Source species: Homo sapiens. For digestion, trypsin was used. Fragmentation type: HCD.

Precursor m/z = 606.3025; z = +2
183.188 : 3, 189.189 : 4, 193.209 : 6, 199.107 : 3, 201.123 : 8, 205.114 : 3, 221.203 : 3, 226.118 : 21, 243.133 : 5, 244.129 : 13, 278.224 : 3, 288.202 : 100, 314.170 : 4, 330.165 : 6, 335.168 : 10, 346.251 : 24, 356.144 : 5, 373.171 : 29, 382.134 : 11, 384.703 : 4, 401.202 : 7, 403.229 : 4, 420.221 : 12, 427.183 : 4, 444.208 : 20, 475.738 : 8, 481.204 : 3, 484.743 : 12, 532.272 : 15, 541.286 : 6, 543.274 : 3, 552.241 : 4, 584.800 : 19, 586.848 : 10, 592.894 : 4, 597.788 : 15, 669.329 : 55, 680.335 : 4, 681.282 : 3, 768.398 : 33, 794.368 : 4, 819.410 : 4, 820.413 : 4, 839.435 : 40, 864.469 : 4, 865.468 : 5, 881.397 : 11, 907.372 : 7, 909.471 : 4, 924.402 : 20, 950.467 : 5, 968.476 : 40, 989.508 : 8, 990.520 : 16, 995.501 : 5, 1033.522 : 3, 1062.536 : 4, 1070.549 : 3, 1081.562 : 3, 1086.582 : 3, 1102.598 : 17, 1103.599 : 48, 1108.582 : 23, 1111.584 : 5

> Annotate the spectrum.
288.202 → y2
669.329 → y5
839.435 → y7
968.476 → y8
768.398 → y6
373.171 → b3
226.118 → b2-H2O
444.208 → b4
924.402 → b8
597.788 → parent-NH3++
532.272 → y4
244.129 → b2
484.743 → y8++
420.221 → y7++
382.134 → internal HED
335.168 → y5++
475.738 → y8-H2O++
541.286 → y9++
243.133 → internal IE
950.467 → y8-H2O
384.703 → y6++
680.335 → b6
403.229 → y3
314.170 → internal IEA
543.274 → b5
1081.562 → y9
481.204 → internal VHED

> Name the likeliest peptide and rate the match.
(carb)-SIEAVHEDIR
How sure: 99%

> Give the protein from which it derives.
Thymidylate kinase (DTYMK, P23919), residues 183 to 192.

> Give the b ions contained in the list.
b2, b3, b4, b5, b6 and b8.

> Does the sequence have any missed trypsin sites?
None were missed.